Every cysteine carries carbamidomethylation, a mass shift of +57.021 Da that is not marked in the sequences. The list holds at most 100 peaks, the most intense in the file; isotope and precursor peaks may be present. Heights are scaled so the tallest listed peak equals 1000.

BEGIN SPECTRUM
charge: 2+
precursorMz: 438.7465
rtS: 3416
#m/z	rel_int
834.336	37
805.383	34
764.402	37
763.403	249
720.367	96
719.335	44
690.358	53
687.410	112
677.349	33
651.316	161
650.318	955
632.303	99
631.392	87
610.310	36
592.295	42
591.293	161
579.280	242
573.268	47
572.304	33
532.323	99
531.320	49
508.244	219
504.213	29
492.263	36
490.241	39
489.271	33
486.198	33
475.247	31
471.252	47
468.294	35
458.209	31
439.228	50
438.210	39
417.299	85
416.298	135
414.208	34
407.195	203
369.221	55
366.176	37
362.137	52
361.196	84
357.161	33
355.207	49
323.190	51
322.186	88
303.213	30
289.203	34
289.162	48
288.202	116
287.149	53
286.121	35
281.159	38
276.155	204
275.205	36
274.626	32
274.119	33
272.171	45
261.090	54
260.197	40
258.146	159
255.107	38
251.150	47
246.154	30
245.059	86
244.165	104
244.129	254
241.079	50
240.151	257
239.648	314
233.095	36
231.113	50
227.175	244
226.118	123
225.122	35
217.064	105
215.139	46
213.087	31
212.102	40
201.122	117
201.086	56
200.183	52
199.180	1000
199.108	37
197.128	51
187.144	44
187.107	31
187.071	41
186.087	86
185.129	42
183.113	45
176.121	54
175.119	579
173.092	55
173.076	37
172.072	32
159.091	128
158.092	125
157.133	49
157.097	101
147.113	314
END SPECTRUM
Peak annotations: y1 (147.113), y2 (276.155), y3 (407.195), y4 (508.244), y5 (579.280), y6 (650.318), y7 (763.403), b2 (227.175), y2-H2O (258.146), y6-H2O (632.303), a2 (199.180), internal-LA-CO (157.133), internal-AT (173.092), internal-LA (185.129), internal-AAT-H2O (226.118), internal-TM (233.095), internal-AAT (244.129), internal-ME (261.090), internal-TME (362.137), a2 iso1 (200.183), y6 iso1 (651.316), y7 iso1 (764.402)
Putative peptide: LLAATMEK
P(correct): 0.99
Mods: none; Calculated mass: 875.4786 Da; Matched intensity: 47%; Bonds covered: 7 of 7; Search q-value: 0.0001; Protein: E3 ubiquitin-protein ligase HECTD1 (HECTD1, Q9ULT8); Location: 2598-2605; Protein's organism: Homo sapiens

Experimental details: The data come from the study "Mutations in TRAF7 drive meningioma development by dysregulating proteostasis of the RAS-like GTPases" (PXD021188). Sample origin: Homo sapiens. Tryptic digests of meningeal cells; about 3 µg peptides on an Ultimate 3000 RSLCnano with in-house C18 column and 140 min gradient, coupled to a Q Exactive HF; data-dependent top-16 acquisition, positive mode, HCD. Sample conditions: material: primary meningeal cells; extract: tryptic digest, total proteome. Proteins were cut into peptides with trypsin. Recorded on Q Exactive HF.